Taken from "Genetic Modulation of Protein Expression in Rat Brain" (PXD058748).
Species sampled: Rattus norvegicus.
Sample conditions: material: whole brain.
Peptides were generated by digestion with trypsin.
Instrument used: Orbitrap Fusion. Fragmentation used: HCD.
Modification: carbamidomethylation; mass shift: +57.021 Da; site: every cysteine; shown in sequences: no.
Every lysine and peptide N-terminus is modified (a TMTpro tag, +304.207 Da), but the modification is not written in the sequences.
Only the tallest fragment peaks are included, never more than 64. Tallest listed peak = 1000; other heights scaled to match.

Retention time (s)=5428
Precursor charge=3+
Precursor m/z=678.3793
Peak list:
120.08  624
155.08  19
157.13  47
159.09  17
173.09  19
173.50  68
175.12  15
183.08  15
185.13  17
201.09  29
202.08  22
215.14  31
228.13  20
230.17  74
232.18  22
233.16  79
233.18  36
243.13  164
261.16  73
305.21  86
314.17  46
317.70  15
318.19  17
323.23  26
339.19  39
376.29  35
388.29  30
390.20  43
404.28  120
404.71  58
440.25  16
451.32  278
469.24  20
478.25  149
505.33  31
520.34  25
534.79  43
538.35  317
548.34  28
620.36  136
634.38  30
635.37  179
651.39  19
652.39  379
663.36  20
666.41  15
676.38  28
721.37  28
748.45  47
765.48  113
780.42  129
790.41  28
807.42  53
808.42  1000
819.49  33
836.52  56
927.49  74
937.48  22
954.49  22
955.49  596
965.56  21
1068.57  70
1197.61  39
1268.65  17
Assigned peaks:
451.32 y1 +K
538.35 y2 +S
652.39 y3 +N
765.48 y4 +L
836.52 y5 +A
965.56 y6 +E
404.28 b1 +V
505.33 b2 +T
620.36 b3 +D
808.42 b5 +GM
955.49 b6 +F
1068.57 b7 +L
1197.61 b8 +E
1268.65 b9 +A
520.34 y2-H2O
634.38 y3-H2O
635.37 y3-NH3
317.70 y3-H2O++
318.19 y3-NH3++
748.45 y4-NH3
819.49 y5-NH3
790.41 b5-H2O
937.48 b6-H2O
376.29 a1
780.42 a5
927.49 a6
157.13 internal AL-CO
173.09 internal EA-CO
183.08 internal EA-H2O
185.13 internal AL
201.09 internal EA
202.08 internal NS
215.14 internal LE-CO
228.13 internal LN
233.16 internal FL-CO
243.13 internal LE
261.16 internal FL
314.17 internal LEA
390.20 internal FLE
120.08 immonium F
305.21 whole tag
Candidate sequences:
1. VTDGMFLEALNSK, secure
Chemical formula: C78[13C]14H151N17[15N]4O27S | Monoisotopic mass: 2032.1160 Da | Precursor mass error: +0.0 ppm | Backbone bonds with an ion: 11 of 12 | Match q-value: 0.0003 | Organism: Rattus norvegicus